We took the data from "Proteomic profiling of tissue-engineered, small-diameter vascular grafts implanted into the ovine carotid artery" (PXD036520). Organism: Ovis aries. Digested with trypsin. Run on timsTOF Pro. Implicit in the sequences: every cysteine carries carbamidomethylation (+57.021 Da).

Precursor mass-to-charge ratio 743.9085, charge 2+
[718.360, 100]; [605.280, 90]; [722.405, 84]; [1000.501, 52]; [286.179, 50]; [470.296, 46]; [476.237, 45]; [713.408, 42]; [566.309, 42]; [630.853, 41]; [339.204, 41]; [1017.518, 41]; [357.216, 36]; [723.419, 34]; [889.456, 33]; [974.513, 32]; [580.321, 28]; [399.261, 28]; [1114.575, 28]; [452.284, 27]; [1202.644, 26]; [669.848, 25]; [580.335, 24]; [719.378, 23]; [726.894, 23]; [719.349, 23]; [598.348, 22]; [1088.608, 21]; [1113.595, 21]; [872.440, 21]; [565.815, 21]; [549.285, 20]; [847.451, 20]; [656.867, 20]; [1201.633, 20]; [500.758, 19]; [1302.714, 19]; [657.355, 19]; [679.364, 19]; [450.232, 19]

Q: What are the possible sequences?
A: LATALQK(carb)LEEAEK - 90%

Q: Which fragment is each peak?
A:
m/z 286.179: b3
m/z 339.204: b4-H2O
m/z 357.216: b4
m/z 452.284: b5-H2O
m/z 470.296: b5
m/z 476.237: y4
m/z 500.758: y8-NH3(2+)
m/z 565.815: y9(2+)
m/z 580.335: b6-H2O
m/z 598.348: b6
m/z 605.280: y5
m/z 718.360: y6
m/z 872.440: y7-NH3
m/z 889.456: y7
m/z 1000.501: y8-NH3
m/z 1017.518: y8
m/z 1113.595: y9-NH3
m/z 1201.633: y10
m/z 1202.644: y10 M+1
m/z 1302.714: y11

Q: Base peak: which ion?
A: m/z 718.360 corresponds to y6, i.e. the last 6 residues (LEEAEK), charge 1+.